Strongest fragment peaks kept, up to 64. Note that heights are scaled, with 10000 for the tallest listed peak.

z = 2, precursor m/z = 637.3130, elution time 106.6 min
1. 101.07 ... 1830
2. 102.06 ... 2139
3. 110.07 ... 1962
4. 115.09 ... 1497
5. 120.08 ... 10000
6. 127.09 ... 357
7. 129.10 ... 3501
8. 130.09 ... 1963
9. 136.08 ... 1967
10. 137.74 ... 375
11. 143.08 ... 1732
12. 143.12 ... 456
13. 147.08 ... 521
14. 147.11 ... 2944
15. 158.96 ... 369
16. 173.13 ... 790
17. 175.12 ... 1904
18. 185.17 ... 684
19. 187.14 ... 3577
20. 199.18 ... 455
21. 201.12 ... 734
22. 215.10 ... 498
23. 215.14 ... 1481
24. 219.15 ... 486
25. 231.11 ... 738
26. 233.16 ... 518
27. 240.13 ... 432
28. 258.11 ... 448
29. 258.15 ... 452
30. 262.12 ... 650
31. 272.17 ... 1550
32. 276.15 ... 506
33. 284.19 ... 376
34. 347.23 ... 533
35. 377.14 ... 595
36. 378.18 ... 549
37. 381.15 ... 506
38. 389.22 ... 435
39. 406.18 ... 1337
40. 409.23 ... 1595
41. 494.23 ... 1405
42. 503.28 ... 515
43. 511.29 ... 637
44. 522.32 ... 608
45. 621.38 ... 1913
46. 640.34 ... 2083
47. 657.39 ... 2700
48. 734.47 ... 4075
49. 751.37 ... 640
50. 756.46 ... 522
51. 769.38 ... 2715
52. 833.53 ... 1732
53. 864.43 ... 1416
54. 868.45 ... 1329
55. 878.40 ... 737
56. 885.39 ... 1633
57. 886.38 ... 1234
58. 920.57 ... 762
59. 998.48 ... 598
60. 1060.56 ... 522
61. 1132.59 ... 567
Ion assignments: y1 at 147.11 | y2 at 276.15 | y4 at 503.28 | y5 at 640.34 | y6 at 769.38 | y7 at 868.45 | b3 at 406.18 | b7 at 885.39 | b8 at 998.48 | y1-H2O at 129.10 | y1-NH3 at 130.09 | y2-H2O at 258.15 | y6-H2O at 751.37 | a2 at 231.11 | a3 at 378.18 | internal-EHN at 381.15 | internal-EHNI at 494.23 | imm. Q at 101.07 | imm. E at 102.06 | imm. H at 110.07 | imm. F at 120.08
Putative peptide: [-17.0265]-QFFVEHNIEK
Confidence in the match: very strong
PTMs: cyclisation to pyroglutamate on the N-terminus; Chemical formula: C60H84N14O17; Monoisotopic mass: 1272.6139 Da; Mass error: -1.9 ppm; Backbone bonds with an ion: 7 of 9; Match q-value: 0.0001; Measured neutral mass: 1272.611 Da; Order not fixed by the main ion series: Q1-F3

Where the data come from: The sample was sourced from Saccharomyces cerevisiae. Conditions of this sample: material: whole cell lysate, affinity pulldown eluate; medium: YPD; time: mid-exponential phase. The proteins had been digested by trypsin. For these measurements the instrument was Q Exactive.